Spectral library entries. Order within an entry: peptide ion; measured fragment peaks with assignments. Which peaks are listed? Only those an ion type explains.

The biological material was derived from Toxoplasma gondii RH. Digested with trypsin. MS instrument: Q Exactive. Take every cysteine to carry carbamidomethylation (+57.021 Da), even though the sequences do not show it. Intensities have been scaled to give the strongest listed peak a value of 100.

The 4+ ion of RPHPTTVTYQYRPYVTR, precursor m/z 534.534
110.072=23 Imm-H
136.075=24 Imm-Y
171.112=15 internal-PT-28
175.119=27 y1
187.108=10 b3-18^2
199.108=12 internal-PT
235.119=16 internal-PH
235.144=13 internal-YV-28
254.161=53 b2
263.141=8 internal-YV
286.158=18 b5-18^2
295.164=14 b5^2
336.681=19 b6-18^2
345.686=9 b6^2
373.209=47 b3-18
374.189=11 b3-17
391.220=82 b3
477.760=18 y7^2
530.030=38 precursor-18^4
530.283=56 precursor-17^4
541.788=22 y8^2
582.308=22 y14^3
623.318=39 y9^2
635.346=13 y5
673.845=100 y10^2
723.377=40 y11^2
764.897=10 y12-18^2
773.903=94 y12^2
815.920=9 y13-17^2
824.429=50 y13^2
872.953=24 y14^2
Conf.: confident, 99%

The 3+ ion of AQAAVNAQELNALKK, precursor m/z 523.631
101.071=15 Imm-Q
115.087=10 internal-AA-28
129.102=31 y1-18
130.086=16 y1-17
143.081=15 internal-AA
143.118=14 internal-AV-28
147.113=28 y1
158.092=8 internal-NA-28
171.113=8 internal-AV
172.108=10 a2
183.077=76 b2-17
186.087=12 internal-NA
200.103=100 b2
214.119=13 internal-VN
242.149=11 internal-AAV
271.139=21 b3
275.207=19 y2
285.157=14 internal-AVN
356.193=9 internal-AAVN
388.290=9 y3
459.329=8 y4
463.768=9 y8-17^2
507.799=11 y9^2
538.261=11 b6-17
556.306=12 y10-17^2
564.822=45 y10^2
573.373=18 y5
614.356=30 y11^2
649.875=28 y12^2
676.881=10 y13-17^2
685.395=57 y13^2
740.909=18 y14-17^2
815.498=34 y7
926.530=17 y8-17
943.556=26 y8
1014.597=30 y9
1111.613=10 y10-17
1128.645=28 y10
Conf.: confident, 99%

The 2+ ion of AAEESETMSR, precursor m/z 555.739
102.055=37 Imm-E
115.087=75 a2
143.081=95 b2
173.092=16 internal-AE-28
175.119=9 y1
201.088=16 internal-AE
241.081=23 internal-EE-18
259.093=22 internal-EE
262.151=29 y2
272.123=29 b3
346.655=7 y6-18^2
393.192=29 y3
401.165=15 b4
494.240=66 y4
623.281=23 y5
710.312=100 y6
821.346=15 y7-18
839.353=90 y7
950.387=18 y8-18
968.404=60 y8
Conf.: confident, 99%

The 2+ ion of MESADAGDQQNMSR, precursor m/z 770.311
104.053=35 Imm-M
175.119=8 y1
233.095=50 a2
261.089=63 b2
262.150=10 y2
274.102=20 internal-SAD
348.121=20 b3
507.234=26 y4
763.351=24 y6
878.374=11 y7
935.397=100 y8
1006.442=54 y9
1121.451=54 y10
1192.499=19 y11
1279.528=64 y12
Conf.: confident, 99%

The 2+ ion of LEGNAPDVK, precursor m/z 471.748
102.055=11 Imm-E
129.102=23 y1-18
130.087=7 y1-17
147.113=21 y1
213.087=7 internal-PD
215.139=91 a2
228.172=2 y2-18
243.111=2 internal-GNA
243.134=38 b2
246.181=35 y2
300.155=2 b3
312.155=7 internal-PDV
458.261=39 y4
529.299=11 y5
643.340=6 y6
700.362=100 y7
811.396=12 y8-18
829.406=33 y8
Conf.: confident, 99%